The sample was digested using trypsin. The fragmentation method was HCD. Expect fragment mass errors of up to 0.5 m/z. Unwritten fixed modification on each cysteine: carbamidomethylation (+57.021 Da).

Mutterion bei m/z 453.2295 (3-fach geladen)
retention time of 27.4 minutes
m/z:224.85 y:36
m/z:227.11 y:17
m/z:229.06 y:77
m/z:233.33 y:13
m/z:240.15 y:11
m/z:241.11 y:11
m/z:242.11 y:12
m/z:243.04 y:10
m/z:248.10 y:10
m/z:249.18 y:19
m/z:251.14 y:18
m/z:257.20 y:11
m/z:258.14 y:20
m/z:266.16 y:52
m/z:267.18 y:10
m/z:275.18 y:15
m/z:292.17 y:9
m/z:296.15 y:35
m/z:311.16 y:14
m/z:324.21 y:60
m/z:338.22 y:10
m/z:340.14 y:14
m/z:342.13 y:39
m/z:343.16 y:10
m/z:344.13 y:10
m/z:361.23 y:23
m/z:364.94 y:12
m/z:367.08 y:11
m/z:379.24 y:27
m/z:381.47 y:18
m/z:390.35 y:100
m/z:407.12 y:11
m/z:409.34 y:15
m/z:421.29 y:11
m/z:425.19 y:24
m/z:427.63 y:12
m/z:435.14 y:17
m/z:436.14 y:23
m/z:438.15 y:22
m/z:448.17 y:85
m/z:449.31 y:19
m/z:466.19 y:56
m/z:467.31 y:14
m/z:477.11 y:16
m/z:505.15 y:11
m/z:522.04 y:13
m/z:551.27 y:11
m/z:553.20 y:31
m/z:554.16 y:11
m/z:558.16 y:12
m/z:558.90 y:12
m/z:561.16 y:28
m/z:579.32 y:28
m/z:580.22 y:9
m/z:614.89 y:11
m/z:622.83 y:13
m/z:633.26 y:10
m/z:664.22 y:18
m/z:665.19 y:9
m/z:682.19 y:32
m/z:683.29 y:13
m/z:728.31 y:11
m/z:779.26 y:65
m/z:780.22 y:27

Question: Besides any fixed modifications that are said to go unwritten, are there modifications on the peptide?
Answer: Modifications to report: none.

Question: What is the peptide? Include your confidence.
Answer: HQLSLPEDYQK [near certain, 99%]

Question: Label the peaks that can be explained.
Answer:
b2-H2O+ 248.10
y2-NH3+ 258.14
b2+ 266.16
y2+ 275.18
y5++ 342.13
b3+ 379.24
y6++ 390.35
y3+ 438.15
b4-H2O+ 448.17
b4-H2O+ isotope 449.31
b4+ 466.19
b4+ isotope 467.31
y4+ 553.20
y4+ isotope 554.16
b5+ 579.32
b5+ isotope 580.22
y5+ 682.19
y5+ isotope 683.29
y6+ 779.26
y6+ isotope 780.22

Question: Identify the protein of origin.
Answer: SPbeta prophage-derived uncharacterized protein YokH (yokH, O31999), residues 55 to 65.

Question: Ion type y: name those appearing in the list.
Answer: y2, y3, y4, y5 and y6.

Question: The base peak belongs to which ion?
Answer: m/z 390.35: y6++, the last 6 residues (PEDYQK), charge 2+.